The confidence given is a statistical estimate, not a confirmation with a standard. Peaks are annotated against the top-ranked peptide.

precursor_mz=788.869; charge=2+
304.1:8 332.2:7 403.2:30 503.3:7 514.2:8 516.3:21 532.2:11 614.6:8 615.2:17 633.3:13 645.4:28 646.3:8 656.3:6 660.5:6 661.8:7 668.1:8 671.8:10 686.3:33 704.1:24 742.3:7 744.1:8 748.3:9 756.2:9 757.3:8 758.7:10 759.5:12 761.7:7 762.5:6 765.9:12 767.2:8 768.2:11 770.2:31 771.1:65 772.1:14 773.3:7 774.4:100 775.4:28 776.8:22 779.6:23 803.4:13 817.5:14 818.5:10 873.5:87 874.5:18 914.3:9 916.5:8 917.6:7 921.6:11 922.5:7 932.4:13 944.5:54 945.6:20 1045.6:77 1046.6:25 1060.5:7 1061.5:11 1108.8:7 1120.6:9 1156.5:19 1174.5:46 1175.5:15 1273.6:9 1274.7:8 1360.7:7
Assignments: 516.3 y4, 645.4 y5, 774.4 y6, 873.5 y7, 944.5 y8, 1045.6 y9, 1360.7 y12, 332.2 b3, 532.2 b5, 633.3 b6, 803.4 b8, 932.4 b9, 1061.5 b10, 1273.6 b12, 615.2 b6-H2O, 686.3 b7-H2O, 1156.5 b11-H2O, 304.1 y2 or a3, 403.2 b4 or y3, 514.2 b5-H2O or y9-H2O 2+, 1174.5 b11 or y10, 646.3 y5 M+1, 775.4 y6 M+1, 874.5 y7 M+1, 945.6 y8 M+1, 1046.6 y9 M+1, 1274.7 b12 M+1
Call: TDDAETAVEEIVER [near certain, 99%]
Modified residues: none | Intensity explained: 62% | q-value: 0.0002 | Source protein: TATA-box-binding protein 2 (tbp2, D4H071) | Stretches of unproven order: T1-D2, A4-E5, I11-V12, E13-R14

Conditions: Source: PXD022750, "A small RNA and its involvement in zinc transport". The sample was prepared from Haloferax volcanii. Experimental condition: strain: H66; genotype: wild type; material: cells; extract: cytosolic fraction; medium: Hv-Ca medium with uracil; time: exponential phase (OD650 0.6-0.74). Digestion of the proteins employed trypsin. Data were collected with CID fragmentation on LTQ Orbitrap Velos. MS2 resolution: low (0.5 m/z tolerance).